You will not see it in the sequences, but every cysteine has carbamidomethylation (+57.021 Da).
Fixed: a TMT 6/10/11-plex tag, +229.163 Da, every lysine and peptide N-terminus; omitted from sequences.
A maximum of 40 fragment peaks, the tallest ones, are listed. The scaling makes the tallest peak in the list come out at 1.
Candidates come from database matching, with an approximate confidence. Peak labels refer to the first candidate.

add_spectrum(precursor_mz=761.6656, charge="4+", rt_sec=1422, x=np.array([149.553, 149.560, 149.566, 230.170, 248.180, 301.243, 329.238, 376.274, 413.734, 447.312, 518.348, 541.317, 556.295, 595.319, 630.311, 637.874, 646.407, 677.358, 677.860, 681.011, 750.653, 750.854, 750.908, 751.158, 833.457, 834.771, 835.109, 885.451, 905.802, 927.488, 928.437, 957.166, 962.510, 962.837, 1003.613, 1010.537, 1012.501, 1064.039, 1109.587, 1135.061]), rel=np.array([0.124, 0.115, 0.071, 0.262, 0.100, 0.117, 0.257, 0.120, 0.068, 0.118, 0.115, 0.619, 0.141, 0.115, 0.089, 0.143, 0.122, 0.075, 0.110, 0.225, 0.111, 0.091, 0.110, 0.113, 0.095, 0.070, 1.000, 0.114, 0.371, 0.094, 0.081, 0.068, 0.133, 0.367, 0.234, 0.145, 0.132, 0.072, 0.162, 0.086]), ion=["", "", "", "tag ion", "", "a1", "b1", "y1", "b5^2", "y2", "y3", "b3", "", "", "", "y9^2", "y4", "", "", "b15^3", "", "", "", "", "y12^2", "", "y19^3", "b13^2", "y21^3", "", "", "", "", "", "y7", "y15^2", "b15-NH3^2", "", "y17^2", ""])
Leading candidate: VPDERPTPQELYDRDPFIQAAK
Probability: 90%
Also possible: none
Modifications: only the fixed ones
Explained intensity: 65%
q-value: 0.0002
Protein match: MAP kinase kinase-like protein (CTHT_0051090, G0SDA6)
Residues: 300-321
Organism: Chaetomium thermophilum
Precursor neutral mass: 3042.633 Da
Order not shown by the fragments: P2-D3, E4-R5, P6-T7, P8-E10, L11-D13, R14-D15, P16-I18

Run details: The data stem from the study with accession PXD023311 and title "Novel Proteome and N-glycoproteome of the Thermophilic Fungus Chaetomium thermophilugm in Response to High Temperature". Derived from Thermochaetoides thermophila. Experimental condition: strain: CGMCC 3.17990; material: mycelium; medium: CCM medium; time: 3 days growth; temperature: 30, 50 and 55 °C mixed in one TMT set; fraction: 15. Cleavage enzyme: trypsin. Mass spectrometer Q Exactive Plus, fragmentation HCD.